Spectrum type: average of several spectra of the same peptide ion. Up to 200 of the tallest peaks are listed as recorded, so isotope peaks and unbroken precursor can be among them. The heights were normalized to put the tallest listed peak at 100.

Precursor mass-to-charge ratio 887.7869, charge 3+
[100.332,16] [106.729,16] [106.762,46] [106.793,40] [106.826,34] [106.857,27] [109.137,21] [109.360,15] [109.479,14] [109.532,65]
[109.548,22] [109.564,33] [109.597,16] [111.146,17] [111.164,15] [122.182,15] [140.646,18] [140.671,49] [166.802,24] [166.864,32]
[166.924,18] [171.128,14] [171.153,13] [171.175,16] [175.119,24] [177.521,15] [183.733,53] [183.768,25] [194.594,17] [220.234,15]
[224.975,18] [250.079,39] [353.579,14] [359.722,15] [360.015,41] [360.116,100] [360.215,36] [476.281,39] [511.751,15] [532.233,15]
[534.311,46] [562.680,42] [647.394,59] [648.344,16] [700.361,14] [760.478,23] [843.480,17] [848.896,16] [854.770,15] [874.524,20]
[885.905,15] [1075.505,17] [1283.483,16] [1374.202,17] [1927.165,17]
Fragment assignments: 175.119 y1; 476.281 y4; 648.344 y6; 1075.505 y10; 534.311 b3; 647.394 b4; 760.478 b5; 874.524 b6; 885.905 y16-NH3^2+
First choice: (itraq8)-GTAILNTVFDSYGPW(ox)AGDISTR 90%
PTMs: an iTRAQ 8-plex tag on the N-terminus and oxidation on W15 | Molecular formula: C112[13C]7H181N30[15N]O38 | Calculated mass: 2660.3389 Da | Matched intensity: 18% | Bonds covered: 8 of 21 | Protein: Putative elongation factor TypA-like SVR3, chloroplastic (SVR3, F4K410) | Residues the ladder does not order: G1-A3, T7-Y12, G13-A16, G17-D18, I19-T21

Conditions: Sample origin: Arabidopsis thaliana. Acquired with HCD fragmentation.